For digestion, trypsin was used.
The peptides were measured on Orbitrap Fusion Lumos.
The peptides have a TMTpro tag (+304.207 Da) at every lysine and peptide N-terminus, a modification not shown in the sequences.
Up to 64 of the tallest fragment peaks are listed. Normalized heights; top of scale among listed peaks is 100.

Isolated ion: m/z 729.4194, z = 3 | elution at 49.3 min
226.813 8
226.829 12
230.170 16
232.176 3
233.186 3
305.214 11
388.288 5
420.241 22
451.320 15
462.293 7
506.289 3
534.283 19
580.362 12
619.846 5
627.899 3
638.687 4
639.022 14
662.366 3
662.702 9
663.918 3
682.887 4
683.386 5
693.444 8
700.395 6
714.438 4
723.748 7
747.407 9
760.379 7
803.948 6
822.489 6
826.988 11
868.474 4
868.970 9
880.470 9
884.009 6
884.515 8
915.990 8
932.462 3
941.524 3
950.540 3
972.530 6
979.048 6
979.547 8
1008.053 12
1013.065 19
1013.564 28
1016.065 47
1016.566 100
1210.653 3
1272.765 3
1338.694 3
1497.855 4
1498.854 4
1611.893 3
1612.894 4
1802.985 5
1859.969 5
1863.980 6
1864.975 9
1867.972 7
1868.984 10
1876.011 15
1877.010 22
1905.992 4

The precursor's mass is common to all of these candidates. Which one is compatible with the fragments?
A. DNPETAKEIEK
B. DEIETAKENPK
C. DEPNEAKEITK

A, which is DNPETAKEIEK.

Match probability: 99%
Peak labels: 451.320: y1; 580.362: y2; 693.444: y3; 822.489: y4; 627.899: y5(2+); 826.988: y9(2+); 884.009: y10(2+); 420.241: b1; 534.283: b2; 760.379: b4; 932.462: b6; 682.887: b7(2+); 747.407: b8(2+); 803.948: b9(2+); 868.474: b10(2+); 506.289: a2; 723.748: precursor-NH3(3+); 305.214: cleaved tag; 683.386: b7(2+)+i; 884.515: y10(2+)+i